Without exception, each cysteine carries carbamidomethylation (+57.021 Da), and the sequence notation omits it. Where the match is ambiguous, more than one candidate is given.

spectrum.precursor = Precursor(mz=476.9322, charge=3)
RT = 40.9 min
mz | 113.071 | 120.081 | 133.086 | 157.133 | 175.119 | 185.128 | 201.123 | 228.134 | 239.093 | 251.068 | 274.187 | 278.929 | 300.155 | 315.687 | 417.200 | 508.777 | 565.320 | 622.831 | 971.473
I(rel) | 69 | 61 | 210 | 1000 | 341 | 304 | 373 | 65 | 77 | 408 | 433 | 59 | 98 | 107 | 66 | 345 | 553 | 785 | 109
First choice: ALDLSALDRAEVR
Confidence in the match: 99%
PTMs: none; Elemental formula: C60H105N19O21; Monoisotopic mass: 1427.7732 Da; Bonds covered: 6 of 12; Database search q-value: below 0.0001
Marked peaks: 157.133 = a2 | 175.119 = y1 | 185.128 = b2 | 201.123 = int LS | 274.187 = y2 | 300.155 = b3 | 315.687 = y5++ | 508.777 = y9++ | 565.320 = y10++ | 622.831 = y11++

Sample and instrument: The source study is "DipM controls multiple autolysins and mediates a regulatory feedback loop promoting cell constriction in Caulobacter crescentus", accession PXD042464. Species of origin: Caulobacter vibrioides. The sample: strain: NA1000 derivative; material: cells; extract: anti-FLAG co-immunoprecipitation after formaldehyde crosslinking. Protein digestion was performed with trypsin. The fragmentation method was HCD, and the measurements were made on Q Exactive Plus.